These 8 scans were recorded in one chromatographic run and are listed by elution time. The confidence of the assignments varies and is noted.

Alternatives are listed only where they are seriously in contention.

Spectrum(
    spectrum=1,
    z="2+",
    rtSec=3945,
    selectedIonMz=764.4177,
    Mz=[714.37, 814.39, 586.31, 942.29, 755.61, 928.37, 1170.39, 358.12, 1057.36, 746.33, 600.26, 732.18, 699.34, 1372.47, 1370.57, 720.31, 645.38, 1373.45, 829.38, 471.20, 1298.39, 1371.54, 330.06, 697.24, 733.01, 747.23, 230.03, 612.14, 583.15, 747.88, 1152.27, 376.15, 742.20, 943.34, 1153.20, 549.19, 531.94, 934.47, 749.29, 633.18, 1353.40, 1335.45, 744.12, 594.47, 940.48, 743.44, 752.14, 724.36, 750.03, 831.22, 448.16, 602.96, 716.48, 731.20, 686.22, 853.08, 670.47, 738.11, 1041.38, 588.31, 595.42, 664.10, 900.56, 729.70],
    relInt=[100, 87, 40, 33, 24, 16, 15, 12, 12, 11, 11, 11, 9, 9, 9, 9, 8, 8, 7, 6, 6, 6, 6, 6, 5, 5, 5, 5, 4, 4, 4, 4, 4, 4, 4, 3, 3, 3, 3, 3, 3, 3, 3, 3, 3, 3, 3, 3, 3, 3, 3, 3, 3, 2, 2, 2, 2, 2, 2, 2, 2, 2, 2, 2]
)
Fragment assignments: {"a1": 330.06, "b1": 358.12, "b2": 471.20, "y5-NH3": 583.15, "b3": 586.31, "y5": 600.26, "y6-NH3": 697.24, "b4": 699.34, "y6": 714.37, "precursor-H2O^2+": 755.61, "b5": 814.39, "y7": 829.38, "b6": 928.37, "y8": 942.29, "y8 isotope": 943.34, "y9": 1057.36, "y10": 1170.39}
Proposed peptide: (+229.16)-QLDIDNPQSIR (secure, 99%)
Elemental formula: C62[13C]4H111N18[15N]O22
Bond coverage: 6 of 10
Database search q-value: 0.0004
Protein: Carbonyl reductase [NADPH] 1 (Cbr1, P48758)
Location: 61-71

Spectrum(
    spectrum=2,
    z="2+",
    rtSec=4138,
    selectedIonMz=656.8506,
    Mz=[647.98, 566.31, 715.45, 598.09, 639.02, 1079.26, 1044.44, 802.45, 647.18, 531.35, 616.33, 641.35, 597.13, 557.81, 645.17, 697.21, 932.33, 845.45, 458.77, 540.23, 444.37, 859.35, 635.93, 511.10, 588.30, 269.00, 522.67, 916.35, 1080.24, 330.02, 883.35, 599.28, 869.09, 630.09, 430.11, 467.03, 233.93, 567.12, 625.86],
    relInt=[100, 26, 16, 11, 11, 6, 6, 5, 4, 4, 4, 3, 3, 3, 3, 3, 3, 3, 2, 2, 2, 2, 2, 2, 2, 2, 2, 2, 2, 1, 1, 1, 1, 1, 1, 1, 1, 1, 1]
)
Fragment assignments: {"y2": 269.00, "y5": 511.10, "y6": 598.09, "y6 isotope": 599.28, "b4": 616.33, "precursor-H2O^2+": 647.98, "b5": 715.45, "b6": 802.45, "b7": 859.35, "b9": 1044.44}
Proposed peptide: (+229.16)-TVSVVSGGQSY (secure, 99%)
Elemental formula: C54[13C]4H94N13[15N]O20
Bond coverage: 5 of 10
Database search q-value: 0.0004
Protein: Trehalase (Treh, Q9JLT2)
Location: 260-270

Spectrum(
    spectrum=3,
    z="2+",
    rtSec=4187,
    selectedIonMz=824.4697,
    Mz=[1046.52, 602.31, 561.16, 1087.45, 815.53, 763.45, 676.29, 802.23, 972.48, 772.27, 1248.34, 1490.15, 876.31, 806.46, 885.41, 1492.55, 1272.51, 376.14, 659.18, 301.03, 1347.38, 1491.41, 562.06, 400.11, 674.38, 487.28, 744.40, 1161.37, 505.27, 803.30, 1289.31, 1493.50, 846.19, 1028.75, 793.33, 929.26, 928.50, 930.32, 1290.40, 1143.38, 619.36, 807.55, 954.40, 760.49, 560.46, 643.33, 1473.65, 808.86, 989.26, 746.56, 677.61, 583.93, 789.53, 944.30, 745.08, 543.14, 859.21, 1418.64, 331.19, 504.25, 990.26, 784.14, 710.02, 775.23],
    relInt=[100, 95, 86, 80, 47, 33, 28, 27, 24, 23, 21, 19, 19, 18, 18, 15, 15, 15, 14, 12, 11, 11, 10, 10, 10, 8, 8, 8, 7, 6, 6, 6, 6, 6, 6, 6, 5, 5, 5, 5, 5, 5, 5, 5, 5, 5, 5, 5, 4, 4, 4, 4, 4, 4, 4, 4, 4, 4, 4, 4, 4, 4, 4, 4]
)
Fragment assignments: {"b1": 301.03, "y1": 376.14, "b2": 400.11, "b3": 487.28, "y2": 505.27, "b4": 602.31, "y3": 619.36, "b5": 659.18, "y11^2+": 674.38, "y4": 676.29, "a6": 744.40, "y5": 763.45, "b6": 772.27, "precursor-H2O^2+": 815.53, "y6": 876.31, "b7": 885.41, "b8-H2O": 954.40, "b8": 972.48, "y8": 1046.52, "y9": 1161.37, "y10": 1248.34, "b11": 1272.51}
Proposed peptide: (+229.16)-AVSDGLLSGNEK(+229.16) (secure, 99%)
Elemental formula: C65[13C]8H124N16[15N]2O24
Bond coverage: 11 of 11
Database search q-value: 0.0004
Protein: Keratin, type I cytoskeletal 19 (Krt19, P19001)
Location: 73-84

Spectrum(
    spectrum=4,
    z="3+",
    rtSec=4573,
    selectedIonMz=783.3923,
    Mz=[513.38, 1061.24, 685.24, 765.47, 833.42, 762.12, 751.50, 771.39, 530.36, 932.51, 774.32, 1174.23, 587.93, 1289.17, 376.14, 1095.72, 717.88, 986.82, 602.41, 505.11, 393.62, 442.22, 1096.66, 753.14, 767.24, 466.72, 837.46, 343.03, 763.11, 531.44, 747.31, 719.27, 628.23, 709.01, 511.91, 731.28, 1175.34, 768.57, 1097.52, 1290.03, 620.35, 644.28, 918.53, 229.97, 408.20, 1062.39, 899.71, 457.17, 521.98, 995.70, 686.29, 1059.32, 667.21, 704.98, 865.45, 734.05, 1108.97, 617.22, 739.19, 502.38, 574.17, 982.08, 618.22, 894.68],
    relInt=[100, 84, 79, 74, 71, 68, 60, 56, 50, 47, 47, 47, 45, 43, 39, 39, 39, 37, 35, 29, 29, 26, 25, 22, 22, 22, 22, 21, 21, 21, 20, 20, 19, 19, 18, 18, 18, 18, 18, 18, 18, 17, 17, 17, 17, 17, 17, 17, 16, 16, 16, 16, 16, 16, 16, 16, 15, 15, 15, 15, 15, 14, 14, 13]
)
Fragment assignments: {"y4^2+": 343.03, "y1": 376.14, "y5^2+": 393.62, "b3": 457.17, "y2": 513.38, "y7^2+": 530.36, "y8^2+ or b9^2+": 587.93, "b4": 617.22, "y3": 628.23, "y9^2+": 644.28, "y4-H2O": 667.21, "y4": 685.24, "y4 isotope": 686.29, "y10^2+": 709.01, "b6": 833.42, "b15^2+": 918.53, "b7": 932.51, "y15^2+": 982.08, "b16^2+": 986.82, "y7": 1059.32, "b8": 1061.24, "b8 isotope": 1062.39, "y8 or b9": 1174.23}
Proposed peptide: (+229.16)-GVAC(+57.02)SEVEIDC(+57.02)LTGDHK(+229.16) (secure, 99%)
Elemental formula: C92[13C]8H164N24[15N]2O34S2
Bond coverage: 12 of 16
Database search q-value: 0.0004
Protein: Xanthine dehydrogenase/oxidase (Xdh, Q00519)
Location: 1159-1175

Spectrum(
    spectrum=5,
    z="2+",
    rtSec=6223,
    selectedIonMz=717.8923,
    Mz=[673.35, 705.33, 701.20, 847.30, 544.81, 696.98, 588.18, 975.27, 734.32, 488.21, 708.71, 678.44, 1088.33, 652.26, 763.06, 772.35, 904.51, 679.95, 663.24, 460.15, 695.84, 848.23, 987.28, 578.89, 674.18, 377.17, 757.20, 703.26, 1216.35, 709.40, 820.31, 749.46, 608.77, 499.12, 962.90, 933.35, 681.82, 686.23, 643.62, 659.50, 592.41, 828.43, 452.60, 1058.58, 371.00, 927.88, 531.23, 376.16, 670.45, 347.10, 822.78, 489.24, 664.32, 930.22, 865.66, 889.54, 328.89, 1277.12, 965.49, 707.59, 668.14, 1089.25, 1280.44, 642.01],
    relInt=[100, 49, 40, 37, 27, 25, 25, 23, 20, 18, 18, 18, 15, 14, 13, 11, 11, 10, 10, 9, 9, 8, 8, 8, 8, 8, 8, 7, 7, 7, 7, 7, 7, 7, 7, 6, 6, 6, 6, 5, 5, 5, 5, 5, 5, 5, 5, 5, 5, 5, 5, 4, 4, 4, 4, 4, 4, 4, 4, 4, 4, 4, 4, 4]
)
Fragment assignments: {"y3": 347.10, "b1": 377.17, "y4": 460.15, "b2-NH3": 488.21, "b2-NH3 isotope": 489.24, "y5": 531.23, "y6": 588.18, "b3": 592.41, "b4": 663.24, "b4 isotope": 664.32, "y7": 701.20, "precursor-H2O^2+": 708.71, "b5": 734.32, "y8": 772.35, "b6": 847.30, "b6 isotope": 848.23, "b7": 904.51, "b8": 975.27, "y11": 1058.58, "b9": 1088.33, "b9 isotope": 1089.25}
Proposed peptide: (+229.16)-FQSAAIGALQEA (secure, 99%)
Elemental formula: C61[13C]4H104N15[15N]O20
Bond coverage: 8 of 11
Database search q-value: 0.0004

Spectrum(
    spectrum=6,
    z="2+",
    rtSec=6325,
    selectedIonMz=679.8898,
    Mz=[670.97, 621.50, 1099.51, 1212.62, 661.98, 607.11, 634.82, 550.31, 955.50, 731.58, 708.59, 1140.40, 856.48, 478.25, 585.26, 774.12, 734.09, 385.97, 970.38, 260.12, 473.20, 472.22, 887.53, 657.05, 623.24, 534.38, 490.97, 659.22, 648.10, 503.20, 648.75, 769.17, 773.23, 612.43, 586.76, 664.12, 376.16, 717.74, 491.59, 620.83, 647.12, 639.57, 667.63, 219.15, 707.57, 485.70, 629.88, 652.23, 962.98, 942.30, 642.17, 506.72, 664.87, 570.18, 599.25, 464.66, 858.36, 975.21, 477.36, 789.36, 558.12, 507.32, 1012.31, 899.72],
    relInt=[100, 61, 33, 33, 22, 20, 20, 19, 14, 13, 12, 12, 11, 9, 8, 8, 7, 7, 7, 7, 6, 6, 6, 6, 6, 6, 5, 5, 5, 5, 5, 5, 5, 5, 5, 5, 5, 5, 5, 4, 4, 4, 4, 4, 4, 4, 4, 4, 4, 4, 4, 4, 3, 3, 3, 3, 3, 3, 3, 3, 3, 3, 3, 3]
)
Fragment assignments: {"y2": 219.15, "b2": 472.22, "y5": 503.20, "b3": 585.26, "precursor-H2O^2+": 670.97, "y8": 774.12, "b6": 856.48, "y9": 887.53, "b7": 955.50, "b9": 1140.40}
Proposed peptide: (+229.16)-EILVGDVGQTV (secure, 99%)
Elemental formula: C57[13C]4H104N13[15N]O20
Bond coverage: 5 of 10
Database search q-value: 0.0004
Protein: Cofilin-1 (Cfl1, P18760)
Location: 54-64

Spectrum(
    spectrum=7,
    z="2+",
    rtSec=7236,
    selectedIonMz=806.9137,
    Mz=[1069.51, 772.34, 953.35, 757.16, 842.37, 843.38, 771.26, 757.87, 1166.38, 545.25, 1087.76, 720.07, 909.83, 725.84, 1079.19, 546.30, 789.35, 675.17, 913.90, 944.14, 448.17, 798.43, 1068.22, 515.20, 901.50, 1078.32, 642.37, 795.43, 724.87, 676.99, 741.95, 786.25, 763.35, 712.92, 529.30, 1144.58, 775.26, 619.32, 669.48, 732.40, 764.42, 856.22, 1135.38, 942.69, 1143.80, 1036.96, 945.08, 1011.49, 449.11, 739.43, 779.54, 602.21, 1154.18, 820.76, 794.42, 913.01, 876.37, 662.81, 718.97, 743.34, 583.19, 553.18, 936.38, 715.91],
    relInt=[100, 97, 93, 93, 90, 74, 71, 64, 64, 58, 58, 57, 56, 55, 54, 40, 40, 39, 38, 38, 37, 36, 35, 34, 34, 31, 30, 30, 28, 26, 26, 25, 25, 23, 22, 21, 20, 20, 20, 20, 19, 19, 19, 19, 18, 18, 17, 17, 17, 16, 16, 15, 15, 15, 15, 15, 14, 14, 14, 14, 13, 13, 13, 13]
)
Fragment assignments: {"y4 or b2": 448.17, "b3 or y5": 545.25, "b4": 642.37, "a5": 743.34, "y7": 771.26, "y8 or b6": 842.37}
Proposed peptide: (+229.16)-FAPPEAPEPWSGV (probable, 95%)
Elemental formula: C74[13C]4H110N15[15N]O21
Bond coverage: 2 of 12
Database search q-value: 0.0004

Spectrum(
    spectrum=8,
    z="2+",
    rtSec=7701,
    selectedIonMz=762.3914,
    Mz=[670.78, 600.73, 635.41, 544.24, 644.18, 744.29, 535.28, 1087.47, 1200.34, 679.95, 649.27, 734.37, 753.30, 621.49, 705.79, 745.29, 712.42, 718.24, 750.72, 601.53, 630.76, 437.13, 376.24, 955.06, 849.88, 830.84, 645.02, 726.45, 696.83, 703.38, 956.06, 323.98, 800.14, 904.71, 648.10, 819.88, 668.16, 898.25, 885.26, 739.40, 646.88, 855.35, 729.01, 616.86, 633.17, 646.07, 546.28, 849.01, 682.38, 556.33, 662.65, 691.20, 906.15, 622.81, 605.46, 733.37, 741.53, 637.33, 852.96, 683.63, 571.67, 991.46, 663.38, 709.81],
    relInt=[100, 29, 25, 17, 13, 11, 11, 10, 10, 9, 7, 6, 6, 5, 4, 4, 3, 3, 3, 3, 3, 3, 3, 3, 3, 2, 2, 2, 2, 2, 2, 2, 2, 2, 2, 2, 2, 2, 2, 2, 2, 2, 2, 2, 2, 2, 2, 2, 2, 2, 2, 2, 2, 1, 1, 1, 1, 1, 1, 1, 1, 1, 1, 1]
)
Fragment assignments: {"y3": 323.98, "y4": 437.13, "b4-H2O": 726.45, "b4": 744.29, "b4 isotope": 745.29, "precursor-H2O^2+": 753.30, "b7": 1087.47, "b8": 1200.34}
Proposed peptide: (+229.16)-APWC(+57.02)ETIISAF (favoured, 65%); or something unlisted (outside chance, 35%)

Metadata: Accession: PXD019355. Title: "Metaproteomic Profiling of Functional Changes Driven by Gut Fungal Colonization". Sample source (organism): Mus musculus. Gnotobiotic mice were colonized with a bacterial consortium, a fungal consortium, both, or kept germ-free to study how gut fungi change the host proteome. Jejunal tissue was analysed with TMT 6-plex labelling, with several samples mixed in each run. Sample conditions: material: jejunal tissue. Proteins were digested with trypsin. Which instrument and fragmentation? Orbitrap Fusion Lumos and CID. Fragments were measured at unit resolution, so match them within 0.5 m/z.